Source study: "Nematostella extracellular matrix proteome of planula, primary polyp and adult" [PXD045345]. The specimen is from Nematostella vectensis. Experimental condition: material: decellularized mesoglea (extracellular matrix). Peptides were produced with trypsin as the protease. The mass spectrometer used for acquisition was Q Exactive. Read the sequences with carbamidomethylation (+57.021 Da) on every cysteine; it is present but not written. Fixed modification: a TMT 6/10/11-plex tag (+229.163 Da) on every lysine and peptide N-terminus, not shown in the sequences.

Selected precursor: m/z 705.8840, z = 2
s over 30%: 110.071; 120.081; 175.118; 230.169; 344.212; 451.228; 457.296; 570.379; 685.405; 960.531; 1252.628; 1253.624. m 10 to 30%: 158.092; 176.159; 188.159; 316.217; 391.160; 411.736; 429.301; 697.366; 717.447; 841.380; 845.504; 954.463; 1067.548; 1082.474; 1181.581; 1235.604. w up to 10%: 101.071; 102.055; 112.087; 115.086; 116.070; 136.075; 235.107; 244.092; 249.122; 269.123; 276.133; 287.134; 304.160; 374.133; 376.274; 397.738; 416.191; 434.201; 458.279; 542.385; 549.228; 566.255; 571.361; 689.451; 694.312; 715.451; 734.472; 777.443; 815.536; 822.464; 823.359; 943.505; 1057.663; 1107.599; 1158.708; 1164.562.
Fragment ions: y1 +R at 175.12, y2 +Q[+0.9840] at 304.16, y3 +F at 451.23, y4 +D at 566.26, y5 +Q at 694.31, y6 +F at 841.38, y7 +L at 954.46, y8 +L at 1067.55, b1 +N at 344.21, b2 +L at 457.30, b3 +L at 570.38, b4 +F at 717.45, b5 +Q at 845.50, b6 +D at 960.53, b7 +F at 1107.60, y1-NH3 at 158.09, y2-NH3 at 287.13, y3-NH3 at 434.20, y4-NH3 at 549.23, b6-NH3 at 943.51, a1 at 316.22, a2 at 429.30, a3 at 542.39, a4 at 689.45, p-NH3(2+) at 697.37, internal QD at 244.09, internal FQ at 276.13, internal FQD at 391.16, immonium Q at 101.07, immonium R-NH3 at 112.09, immonium F at 120.08, whole tag at 230.17
Shortlist:
1) NLLFQDFQ[+0.9840]R (99%)
PTMs: deamidation on Q8
Monoisotopic mass: 1409.7506 Da
Precursor mass error: +2.0 ppm
Explained intensity: 63%
Cleavages seen: 8 of 8
Species: Nematostella vectensis
Precursor neutral mass: 1409.753 Da
Order not shown by the fragments: none